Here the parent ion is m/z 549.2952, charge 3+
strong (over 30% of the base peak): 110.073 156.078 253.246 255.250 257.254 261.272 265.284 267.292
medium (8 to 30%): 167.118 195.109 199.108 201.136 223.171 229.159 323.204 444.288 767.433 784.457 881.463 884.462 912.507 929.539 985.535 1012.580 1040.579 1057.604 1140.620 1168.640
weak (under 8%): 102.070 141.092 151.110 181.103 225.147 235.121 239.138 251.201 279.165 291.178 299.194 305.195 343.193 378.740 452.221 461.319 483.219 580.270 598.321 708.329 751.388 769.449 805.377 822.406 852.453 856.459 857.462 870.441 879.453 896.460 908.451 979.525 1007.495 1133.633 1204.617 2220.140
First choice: (tmtpro)-RPPEQQQPQPH
Confidence: 0.99
Next best: -
Modifications: a TMTpro tag on the N-terminus
Chemical formula: C65[13C]7H113N21[15N]2O21
Mass error: -1.2 ppm
Share of listed intensity explained: 30%
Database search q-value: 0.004
Precursor neutral mass: 1644.864 Da
Peptide ends: one end was not made by the enzyme
Order not shown by the fragments: P2-E4, P8-P10
Identified fragments: {"156.078": "y1", "461.319": "b1", "784.457": "b4", "912.507": "b5", "1040.579": "b6", "1168.640": "b7", "235.121": "y2-H2O", "767.433": "b4-NH3", "1012.580": "a6", "483.219": "int PEQQ", "580.270": "int PPEQQ", "708.329": "int PPEQQQ", "110.073": "H immonium"}

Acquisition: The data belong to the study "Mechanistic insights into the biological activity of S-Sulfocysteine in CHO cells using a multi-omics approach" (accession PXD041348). Species: Cricetulus griseus. Conditions of this sample: run type: fraction series; strain: CHO-K1 GS; material: cells; extract: tryptic peptides, high pH reversed-phase fraction; fraction: fraction 1. Proteins were cut into peptides with trypsin. For these measurements the instrument was timsTOF Pro.